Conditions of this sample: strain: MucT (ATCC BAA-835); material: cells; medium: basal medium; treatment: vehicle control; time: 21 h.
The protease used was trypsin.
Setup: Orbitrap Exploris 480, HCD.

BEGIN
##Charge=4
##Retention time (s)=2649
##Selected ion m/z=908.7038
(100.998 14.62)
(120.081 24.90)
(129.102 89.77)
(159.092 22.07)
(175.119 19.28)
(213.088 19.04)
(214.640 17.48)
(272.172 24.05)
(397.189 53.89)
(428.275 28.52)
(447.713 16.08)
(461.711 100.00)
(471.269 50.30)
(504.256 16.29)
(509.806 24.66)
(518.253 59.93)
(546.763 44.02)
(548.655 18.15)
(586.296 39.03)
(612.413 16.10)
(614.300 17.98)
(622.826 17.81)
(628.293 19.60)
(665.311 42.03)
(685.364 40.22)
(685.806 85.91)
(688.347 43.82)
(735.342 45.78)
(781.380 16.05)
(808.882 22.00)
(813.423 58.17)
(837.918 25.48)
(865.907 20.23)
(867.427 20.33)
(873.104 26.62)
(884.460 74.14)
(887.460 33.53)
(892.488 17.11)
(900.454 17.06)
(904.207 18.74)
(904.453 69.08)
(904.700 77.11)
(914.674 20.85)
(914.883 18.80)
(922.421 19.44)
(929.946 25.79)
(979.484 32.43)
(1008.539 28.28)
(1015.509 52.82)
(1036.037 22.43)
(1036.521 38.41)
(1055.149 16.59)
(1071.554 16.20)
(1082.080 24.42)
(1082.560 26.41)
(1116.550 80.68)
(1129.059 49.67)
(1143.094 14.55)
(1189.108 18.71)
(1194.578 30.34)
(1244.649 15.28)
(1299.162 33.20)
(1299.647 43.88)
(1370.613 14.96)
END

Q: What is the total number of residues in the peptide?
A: Residue count: 32.

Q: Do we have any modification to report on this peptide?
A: No, there is none to report.

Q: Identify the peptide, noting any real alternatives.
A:
1) GRENAHQELGYDVFNKVIADMKTMAQVDQAPR (near certain)

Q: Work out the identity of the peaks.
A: 461.711 -> b8++ | 685.806 -> b12++ | 1116.550 -> y10 | 904.700 -> parent-NH3++++ isotope | 884.460 -> y8 | 904.453 -> parent-NH3++++ | 518.253 -> b9++ | 813.423 -> y7 | 397.189 -> b7++ | 1015.509 -> y9 | 471.269 -> y4 | 1129.059 -> b20++ | 735.342 -> b13++ | 546.763 -> b10++ | 688.347 -> y12++ | 665.311 -> b6 | 685.364 -> y6 | 586.296 -> y5 | 887.460 -> y16++ | 1299.162 -> y23++ | 979.484 -> b17++ | 1194.578 -> b21++ | 1008.539 -> y18++ | 873.104 -> b23+++ | 929.946 -> b16++ | 837.918 -> y15++ | 120.081 -> Imm-F | 272.172 -> y2 | 1036.037 -> b18++ | 808.882 -> b14++ | 867.427 -> y8-NH3 | 865.907 -> b15++ | 628.293 -> b11++ | 922.421 -> b8 | 175.119 -> y1 | 904.207 -> parent-H2O++++ | 1189.108 -> y21++ | 622.826 -> y11++ | 1071.554 -> b19++ | 781.380 -> y14++ | 1244.649 -> y11 | 1370.613 -> b12

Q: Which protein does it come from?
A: Translation initiation factor IF-3 (infC, B2UMJ5), residues 138 to 169.

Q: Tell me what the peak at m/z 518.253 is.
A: m/z 518.253 is assigned as b9++, that is, the first 9 residues (GRENAHQEL), charge 2+.

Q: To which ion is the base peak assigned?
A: m/z 461.711 corresponds to b8++, i.e. the first 8 residues (GRENAHQE), charge 2+.